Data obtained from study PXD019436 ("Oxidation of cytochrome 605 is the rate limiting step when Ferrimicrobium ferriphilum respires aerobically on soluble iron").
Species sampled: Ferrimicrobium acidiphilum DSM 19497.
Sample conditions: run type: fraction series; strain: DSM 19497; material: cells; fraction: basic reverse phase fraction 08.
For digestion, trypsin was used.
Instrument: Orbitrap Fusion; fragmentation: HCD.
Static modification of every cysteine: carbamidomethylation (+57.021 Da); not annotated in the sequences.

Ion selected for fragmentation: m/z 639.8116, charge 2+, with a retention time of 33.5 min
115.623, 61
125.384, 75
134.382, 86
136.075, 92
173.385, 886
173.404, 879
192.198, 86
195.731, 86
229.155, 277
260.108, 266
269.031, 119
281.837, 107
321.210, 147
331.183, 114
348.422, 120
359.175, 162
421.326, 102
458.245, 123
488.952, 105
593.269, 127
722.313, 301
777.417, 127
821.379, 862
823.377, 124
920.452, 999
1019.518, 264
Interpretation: GAMVVVEW[Dioxidation]AER - probable
Mods: dioxidation on W8
Calculated monoisotopic mass: 1277.6074 Da
Intensity explained: 48%
Precursor neutral mass: 1277.609 Da
Interpreted peaks:
- 260.108: b3
- 331.183: a4
- 359.175: b4
- 458.245: b5
- 593.269: y4
- 722.313: y5
- 821.379: y6
- 920.452: y7
- 1019.518: y8